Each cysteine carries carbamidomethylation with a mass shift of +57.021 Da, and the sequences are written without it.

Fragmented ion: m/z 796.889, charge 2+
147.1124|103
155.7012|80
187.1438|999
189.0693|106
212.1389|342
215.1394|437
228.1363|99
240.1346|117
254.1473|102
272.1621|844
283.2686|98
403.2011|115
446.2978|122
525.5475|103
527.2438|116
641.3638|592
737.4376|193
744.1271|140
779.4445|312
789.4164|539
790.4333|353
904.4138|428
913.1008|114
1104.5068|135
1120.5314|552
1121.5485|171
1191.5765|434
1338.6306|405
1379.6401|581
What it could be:
* TLGMASNEPDMSIVK (fairly confident, 90%)
Mods: none
Calculated monoisotopic mass: 1591.7586 Da
Bonds covered: 6 of 14
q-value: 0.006
Protein's organism: Trichoplusia ni
Measured neutral mass: 1591.763 Da
Stretches of unproven order: T1-L2, A5-E8, P9-M11, S12-V14
Peaks accounted for: [(147.1124, "y1"), (446.2978, "y4"), (789.4164, "y7"), (215.1394, "b2"), (272.1621, "b3"), (403.2011, "b4"), (254.1473, "b3-H2O"), (187.1438, "a2")]

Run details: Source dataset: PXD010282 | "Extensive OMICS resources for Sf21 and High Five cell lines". The study covers Spodoptera frugiperda and Trichoplusia ni. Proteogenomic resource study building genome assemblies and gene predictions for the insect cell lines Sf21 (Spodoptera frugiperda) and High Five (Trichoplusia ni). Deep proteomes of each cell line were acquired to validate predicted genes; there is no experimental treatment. The sample: strain: High Five; material: cells; extract: tryptic peptides, high pH reversed-phase prefractionated; method: MaxQuant Andromeda peak list, HCD FTMS. Digestion protease: trypsin. Note that fragments of known charge are reported as if singly charged.